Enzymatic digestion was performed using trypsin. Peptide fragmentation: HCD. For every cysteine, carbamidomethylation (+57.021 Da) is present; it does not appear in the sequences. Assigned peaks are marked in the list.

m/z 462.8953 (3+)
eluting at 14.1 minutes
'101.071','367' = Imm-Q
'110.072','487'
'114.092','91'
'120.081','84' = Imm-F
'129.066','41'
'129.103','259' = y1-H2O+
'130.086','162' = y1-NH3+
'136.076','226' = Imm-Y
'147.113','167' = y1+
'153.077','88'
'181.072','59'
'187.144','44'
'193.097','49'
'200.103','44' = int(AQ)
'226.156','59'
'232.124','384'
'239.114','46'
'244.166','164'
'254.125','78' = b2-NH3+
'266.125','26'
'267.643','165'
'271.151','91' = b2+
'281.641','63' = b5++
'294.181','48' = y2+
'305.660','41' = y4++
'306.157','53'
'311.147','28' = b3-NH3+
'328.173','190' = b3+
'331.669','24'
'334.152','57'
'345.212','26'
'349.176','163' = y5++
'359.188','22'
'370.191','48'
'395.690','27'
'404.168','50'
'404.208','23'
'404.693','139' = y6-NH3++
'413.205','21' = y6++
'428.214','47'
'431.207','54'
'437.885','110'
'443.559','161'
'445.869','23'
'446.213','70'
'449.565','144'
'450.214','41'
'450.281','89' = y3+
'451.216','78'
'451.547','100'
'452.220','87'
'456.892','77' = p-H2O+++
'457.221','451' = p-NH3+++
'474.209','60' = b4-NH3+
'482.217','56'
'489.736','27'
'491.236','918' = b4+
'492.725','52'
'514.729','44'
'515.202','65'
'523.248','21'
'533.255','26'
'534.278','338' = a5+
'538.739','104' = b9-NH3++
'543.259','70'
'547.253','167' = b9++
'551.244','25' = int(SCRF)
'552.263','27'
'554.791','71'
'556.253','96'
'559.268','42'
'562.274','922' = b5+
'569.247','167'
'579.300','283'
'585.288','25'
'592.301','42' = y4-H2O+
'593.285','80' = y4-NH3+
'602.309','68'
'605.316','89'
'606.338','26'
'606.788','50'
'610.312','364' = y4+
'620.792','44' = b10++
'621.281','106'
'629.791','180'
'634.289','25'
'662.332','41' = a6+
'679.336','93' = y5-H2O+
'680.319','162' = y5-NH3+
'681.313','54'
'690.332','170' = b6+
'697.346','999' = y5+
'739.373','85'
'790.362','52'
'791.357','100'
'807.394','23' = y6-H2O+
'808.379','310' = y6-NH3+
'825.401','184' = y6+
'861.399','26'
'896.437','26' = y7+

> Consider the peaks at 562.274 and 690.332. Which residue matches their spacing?
The spacing of 128.058 matches glutamine (Q), whose residue mass is 128.059.

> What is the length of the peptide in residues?
The peptide is 11 residues long.

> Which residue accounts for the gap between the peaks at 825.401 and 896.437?
Here the gap is 71.036, a match for alanine (A) with its residue mass of 71.037.

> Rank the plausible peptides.
NRGYAQSCRFK (confidence 99%)

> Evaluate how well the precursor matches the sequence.
The m/z should be 462.8947 in theory, so the error is +1.3 ppm.

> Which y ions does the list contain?
y1, y2, y3, y4, y5, y6 and y7.

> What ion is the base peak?
That peak, m/z 697.346, is y5+: the last 5 residues (SCRFK), charge 1+.